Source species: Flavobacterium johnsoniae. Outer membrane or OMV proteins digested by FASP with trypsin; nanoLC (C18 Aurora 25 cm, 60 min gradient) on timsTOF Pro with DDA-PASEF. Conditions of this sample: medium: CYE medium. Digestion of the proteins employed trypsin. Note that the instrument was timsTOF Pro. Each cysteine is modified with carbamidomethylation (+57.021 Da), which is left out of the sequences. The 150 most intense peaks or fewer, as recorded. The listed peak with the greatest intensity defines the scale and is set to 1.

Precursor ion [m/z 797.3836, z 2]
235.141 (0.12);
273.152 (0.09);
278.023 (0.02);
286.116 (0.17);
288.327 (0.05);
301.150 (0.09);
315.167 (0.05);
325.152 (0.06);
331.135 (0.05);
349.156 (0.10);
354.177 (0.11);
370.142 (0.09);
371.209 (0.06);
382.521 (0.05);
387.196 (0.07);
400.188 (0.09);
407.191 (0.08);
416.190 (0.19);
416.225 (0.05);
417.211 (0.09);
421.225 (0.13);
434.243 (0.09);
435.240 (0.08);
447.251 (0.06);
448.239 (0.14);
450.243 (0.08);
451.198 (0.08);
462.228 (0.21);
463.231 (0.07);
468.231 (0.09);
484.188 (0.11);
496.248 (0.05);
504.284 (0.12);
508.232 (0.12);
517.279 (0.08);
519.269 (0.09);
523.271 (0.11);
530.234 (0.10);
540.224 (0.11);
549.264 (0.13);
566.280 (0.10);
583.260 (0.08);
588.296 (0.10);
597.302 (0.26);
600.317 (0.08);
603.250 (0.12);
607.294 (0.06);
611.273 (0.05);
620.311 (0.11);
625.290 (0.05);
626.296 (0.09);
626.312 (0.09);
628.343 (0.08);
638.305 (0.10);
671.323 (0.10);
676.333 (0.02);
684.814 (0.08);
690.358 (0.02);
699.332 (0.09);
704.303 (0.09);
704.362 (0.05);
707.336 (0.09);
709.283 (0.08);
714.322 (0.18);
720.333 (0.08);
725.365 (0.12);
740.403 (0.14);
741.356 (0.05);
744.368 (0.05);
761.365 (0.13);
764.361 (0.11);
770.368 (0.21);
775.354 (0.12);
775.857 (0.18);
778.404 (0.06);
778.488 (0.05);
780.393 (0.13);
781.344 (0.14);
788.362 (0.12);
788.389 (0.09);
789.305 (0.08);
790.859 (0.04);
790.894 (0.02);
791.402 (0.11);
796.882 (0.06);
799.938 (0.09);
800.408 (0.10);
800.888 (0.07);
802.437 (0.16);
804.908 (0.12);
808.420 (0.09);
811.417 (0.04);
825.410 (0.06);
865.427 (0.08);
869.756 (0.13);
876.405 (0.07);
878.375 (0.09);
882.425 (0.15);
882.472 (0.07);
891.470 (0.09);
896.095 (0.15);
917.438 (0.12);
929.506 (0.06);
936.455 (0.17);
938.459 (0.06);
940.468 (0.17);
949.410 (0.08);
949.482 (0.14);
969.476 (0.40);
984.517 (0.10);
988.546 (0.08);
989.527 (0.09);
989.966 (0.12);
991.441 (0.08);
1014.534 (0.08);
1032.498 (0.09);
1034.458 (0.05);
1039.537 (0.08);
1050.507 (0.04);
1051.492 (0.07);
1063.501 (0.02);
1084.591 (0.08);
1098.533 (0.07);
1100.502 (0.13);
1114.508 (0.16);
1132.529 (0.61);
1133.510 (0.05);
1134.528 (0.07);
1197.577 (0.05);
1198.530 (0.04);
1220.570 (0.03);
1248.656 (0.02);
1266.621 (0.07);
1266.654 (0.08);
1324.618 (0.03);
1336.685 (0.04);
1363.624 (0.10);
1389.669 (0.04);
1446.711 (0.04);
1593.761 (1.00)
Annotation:
y(4): 496.248
y(7): 825.410
y(8): 882.425
y(9): 969.476
y(10): 1132.529
y(13): 1389.669
y(14): 1446.711
b(4): 349.156
b(5): 462.228
b(6): 625.290
b(11): 1098.533
y(6)-NH3: 707.336
y(10)-H2O: 1114.508
b(4)-H2O: 331.135
b(6)-H2O: 607.294
a(5): 434.243
a(6): 597.302
precursor-H2O^2: 788.362
precursor: 1593.761
b(5) iso1: 463.231
ID: FGGSLYSGTDLYGTR, probability 0.90
Formula: C71H104N18O24
Share of listed intensity explained: 26%
Backbone bonds with an ion: 8 of 14
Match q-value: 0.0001
Residues the ladder does not order: G3-S4, T9-L11, Y12-R15